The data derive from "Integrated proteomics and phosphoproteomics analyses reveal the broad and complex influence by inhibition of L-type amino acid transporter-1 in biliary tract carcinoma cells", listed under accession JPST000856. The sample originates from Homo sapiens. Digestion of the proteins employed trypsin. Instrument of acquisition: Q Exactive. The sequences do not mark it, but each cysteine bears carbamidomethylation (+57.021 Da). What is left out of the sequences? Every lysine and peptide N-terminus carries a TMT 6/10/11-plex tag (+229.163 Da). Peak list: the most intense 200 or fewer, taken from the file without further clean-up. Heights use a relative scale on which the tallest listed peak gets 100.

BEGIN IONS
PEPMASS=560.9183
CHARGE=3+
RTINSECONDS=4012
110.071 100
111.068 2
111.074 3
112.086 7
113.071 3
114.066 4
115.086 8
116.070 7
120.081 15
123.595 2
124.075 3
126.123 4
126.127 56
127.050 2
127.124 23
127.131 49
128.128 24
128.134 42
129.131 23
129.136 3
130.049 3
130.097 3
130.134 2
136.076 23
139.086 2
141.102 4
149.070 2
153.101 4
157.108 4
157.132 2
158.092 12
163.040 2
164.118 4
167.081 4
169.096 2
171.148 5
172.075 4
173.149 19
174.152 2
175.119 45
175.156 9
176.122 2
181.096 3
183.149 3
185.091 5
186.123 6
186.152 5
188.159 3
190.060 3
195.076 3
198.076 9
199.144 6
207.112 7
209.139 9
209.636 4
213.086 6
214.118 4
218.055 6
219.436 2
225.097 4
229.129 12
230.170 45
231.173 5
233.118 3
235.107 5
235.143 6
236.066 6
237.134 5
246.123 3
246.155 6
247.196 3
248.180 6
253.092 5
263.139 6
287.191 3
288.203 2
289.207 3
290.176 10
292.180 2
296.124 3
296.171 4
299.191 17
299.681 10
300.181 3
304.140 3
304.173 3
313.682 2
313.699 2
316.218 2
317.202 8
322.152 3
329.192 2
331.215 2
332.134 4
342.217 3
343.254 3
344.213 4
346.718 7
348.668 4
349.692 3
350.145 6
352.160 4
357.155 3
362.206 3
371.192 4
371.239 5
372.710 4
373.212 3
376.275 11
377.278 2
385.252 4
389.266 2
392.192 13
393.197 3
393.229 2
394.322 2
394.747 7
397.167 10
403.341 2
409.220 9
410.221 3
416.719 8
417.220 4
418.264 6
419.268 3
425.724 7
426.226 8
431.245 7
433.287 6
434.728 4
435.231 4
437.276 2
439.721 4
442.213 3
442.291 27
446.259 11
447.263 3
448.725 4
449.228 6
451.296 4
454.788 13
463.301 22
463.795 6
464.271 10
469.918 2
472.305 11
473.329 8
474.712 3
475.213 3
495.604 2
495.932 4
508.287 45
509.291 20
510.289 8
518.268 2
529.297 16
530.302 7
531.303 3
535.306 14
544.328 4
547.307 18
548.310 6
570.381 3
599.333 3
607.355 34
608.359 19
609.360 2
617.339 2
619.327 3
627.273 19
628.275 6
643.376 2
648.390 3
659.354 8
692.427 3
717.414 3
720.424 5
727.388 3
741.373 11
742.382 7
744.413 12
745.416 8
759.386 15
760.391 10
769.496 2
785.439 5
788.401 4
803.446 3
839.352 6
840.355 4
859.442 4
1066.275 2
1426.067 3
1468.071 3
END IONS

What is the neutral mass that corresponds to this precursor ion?
1679.733 Da [(m/z − 1.00728) × 3].

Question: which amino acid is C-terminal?
Residue: arginine (R).

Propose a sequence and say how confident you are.
S[+79.9663]FT[+79.9663]PDHVVYAR [99%]

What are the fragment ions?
[(110.071, "imm H"), (126.127, "reporter"), (127.131, "reporter"), (175.119, "y1"), (508.287, "y4"), (230.170, "intact tag"), (128.134, "reporter"), (607.355, "y5"), (128.128, "reporter"), (136.076, "imm Y"), (129.131, "reporter"), (127.124, "reporter"), (509.291, "y4 13C"), (627.273, "b3-H3PO4"), (608.359, "y5 13C"), (120.081, "imm F"), (392.192, "y3-NH3"), (229.129, "y2-NH3"), (158.092, "y1-NH3"), (744.413, "y6"), (446.259, "b2-H3PO4"), (397.167, "b1"), (409.220, "y3"), (510.289, "y4 13C2"), (745.416, "y6 13C"), (112.086, "imm R-NH3"), (350.145, "internal PDH"), (246.155, "y2"), (839.352, "b5-H3PO4"), (628.275, "b3-H3PO4 13C"), (231.173, "intact tag 13C"), (372.710, "y6²⁺"), (840.355, "b5-H3PO4 13C"), (157.108, "y1-H2O"), (859.442, "y7"), (126.123, "reporter"), (352.160, "internal DHV"), (129.136, "reporter"), (447.263, "b2-H3PO4 13C"), (111.074, "imm H 13C"), (362.206, "internal VVY"), (410.221, "y3 13C"), (393.197, "y3-NH3 13C"), (727.388, "y6-NH3"), (373.212, "y6²⁺ 13C"), (130.134, "reporter"), (609.360, "y5 13C2"), (176.122, "y1 13C")]

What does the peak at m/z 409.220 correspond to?
That peak, m/z 409.220, is y3: the last 3 residues (YAR), charge 1+.

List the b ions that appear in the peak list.
b1.